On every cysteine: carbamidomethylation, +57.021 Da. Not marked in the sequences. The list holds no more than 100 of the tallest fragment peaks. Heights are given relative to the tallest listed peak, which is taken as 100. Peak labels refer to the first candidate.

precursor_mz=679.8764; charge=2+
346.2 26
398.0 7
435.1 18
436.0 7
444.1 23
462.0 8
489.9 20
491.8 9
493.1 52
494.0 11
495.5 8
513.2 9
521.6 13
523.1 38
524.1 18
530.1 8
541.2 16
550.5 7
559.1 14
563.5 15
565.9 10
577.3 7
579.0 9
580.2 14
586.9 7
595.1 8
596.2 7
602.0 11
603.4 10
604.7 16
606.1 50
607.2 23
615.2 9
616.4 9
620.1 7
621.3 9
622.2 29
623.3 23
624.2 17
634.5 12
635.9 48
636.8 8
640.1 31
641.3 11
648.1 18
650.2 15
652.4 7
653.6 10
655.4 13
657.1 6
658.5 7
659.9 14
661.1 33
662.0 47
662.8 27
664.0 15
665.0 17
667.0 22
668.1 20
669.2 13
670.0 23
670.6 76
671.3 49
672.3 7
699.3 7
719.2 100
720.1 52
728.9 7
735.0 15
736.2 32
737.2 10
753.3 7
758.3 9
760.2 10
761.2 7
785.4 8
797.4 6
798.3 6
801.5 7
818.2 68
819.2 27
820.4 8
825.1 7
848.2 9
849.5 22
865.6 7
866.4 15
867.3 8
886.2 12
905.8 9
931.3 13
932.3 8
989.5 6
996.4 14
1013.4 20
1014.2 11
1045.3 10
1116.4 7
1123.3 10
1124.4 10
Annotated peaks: 719.2 = y6; 670.6 = precursor-H2O^2+; 818.2 = y7; 720.1 = y6 M+1; 493.1 = y4; 606.1 = y5; 523.1 = b5-H2O or y9^2+; 640.1 = b6; 622.2 = b6-H2O; 819.2 = y7 M+1; 346.2 = y3; 607.2 = y5 M+1; 1013.4 = b9; 541.2 = b5; 866.4 = b8; 996.4 = b9-NH3; 931.3 = y8; 641.3 = b6 M+1; 1014.2 = b9 M+1; 494.0 = y4 M+1; 1045.3 = y9; 615.2 = y11^2+; 513.2 = a5; 867.3 = b8 M+1; 932.3 = y8 M+1; 1116.4 = y10; 753.3 = b7
Putative peptide: ELANLVLIM[+15.9949]GNR, 0.99
Molecular formula: C58H103N17O18S
Precursor mass error: -0.4 ppm
Explained intensity: 43%
Bonds covered: 9 of 11
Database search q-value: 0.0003
Source protein: Sucrose-phosphate synthase (KP509_18G044300, A0A8T2SQR9)
Position in protein: 540-551
Precursor neutral mass: 1357.738 Da
Residues whose order the peaks leave open: G10-R12

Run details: The sample was obtained from Ceratopteris richardii. Digestion protease: trypsin. Mass spectrometer: Orbitrap Fusion. Expect fragment mass errors of up to 0.5 m/z.